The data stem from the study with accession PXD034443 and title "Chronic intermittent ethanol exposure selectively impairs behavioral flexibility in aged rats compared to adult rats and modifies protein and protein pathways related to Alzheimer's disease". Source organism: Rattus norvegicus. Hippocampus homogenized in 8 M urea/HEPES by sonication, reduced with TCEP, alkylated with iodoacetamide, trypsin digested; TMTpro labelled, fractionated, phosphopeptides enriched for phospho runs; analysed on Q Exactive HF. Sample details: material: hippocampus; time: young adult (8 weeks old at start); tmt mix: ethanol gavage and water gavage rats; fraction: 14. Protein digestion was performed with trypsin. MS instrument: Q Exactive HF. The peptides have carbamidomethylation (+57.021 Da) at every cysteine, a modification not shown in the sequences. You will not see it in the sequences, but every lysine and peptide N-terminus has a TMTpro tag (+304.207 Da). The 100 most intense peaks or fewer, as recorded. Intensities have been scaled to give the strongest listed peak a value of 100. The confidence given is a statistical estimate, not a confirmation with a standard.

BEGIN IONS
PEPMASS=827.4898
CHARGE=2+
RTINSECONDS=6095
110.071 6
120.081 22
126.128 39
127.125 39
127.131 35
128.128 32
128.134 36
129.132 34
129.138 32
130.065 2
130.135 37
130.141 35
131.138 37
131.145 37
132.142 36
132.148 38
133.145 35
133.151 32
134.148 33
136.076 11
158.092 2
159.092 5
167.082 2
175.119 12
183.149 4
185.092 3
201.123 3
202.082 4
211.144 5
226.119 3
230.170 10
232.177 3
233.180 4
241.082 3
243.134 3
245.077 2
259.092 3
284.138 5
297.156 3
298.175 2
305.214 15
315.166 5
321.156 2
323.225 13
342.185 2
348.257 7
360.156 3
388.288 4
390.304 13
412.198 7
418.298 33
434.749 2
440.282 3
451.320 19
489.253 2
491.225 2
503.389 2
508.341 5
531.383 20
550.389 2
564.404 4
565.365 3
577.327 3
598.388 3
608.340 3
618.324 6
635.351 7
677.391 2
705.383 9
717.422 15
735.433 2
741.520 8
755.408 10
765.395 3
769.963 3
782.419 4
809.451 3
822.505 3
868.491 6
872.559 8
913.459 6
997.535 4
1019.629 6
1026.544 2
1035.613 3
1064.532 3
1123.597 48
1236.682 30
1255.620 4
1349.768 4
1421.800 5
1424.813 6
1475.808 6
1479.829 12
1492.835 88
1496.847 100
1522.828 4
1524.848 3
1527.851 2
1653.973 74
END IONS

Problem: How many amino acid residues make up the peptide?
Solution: It has 11 residues.

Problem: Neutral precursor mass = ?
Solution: 1652.965 Da, where the mass equals 2 times (m/z − 1.00728).

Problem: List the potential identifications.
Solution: ILPIMFPSLYR
Confidence in the match: 0.99

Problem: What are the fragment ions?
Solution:
1653.97: prec
1123.60: y9
126.13: tag reporter
127.13: tag reporter
132.15: tag reporter
130.14: tag reporter
131.14: tag reporter
131.15: tag reporter
132.14: tag reporter
128.13: tag reporter
130.14: tag reporter
133.15: tag reporter
127.13: tag reporter
129.13: tag reporter
134.15: tag reporter
418.30: b1
128.13: tag reporter
133.15: tag reporter
129.14: tag reporter
1236.68: y10
120.08: imm F
531.38: b2
305.21: cleaved tag
390.30: a1
175.12: y1
136.08: imm Y
872.56: b5
741.52: b4
635.35: y5
618.32: y5-NH3
1019.63: b6
913.46: y7
782.42: y6
765.40: y6-NH3
342.19: internal PIM
321.16: y2-NH3
503.39: a2
1026.54: y8
489.25: internal PIMF
298.18: internal PSL
158.09: y1-NH3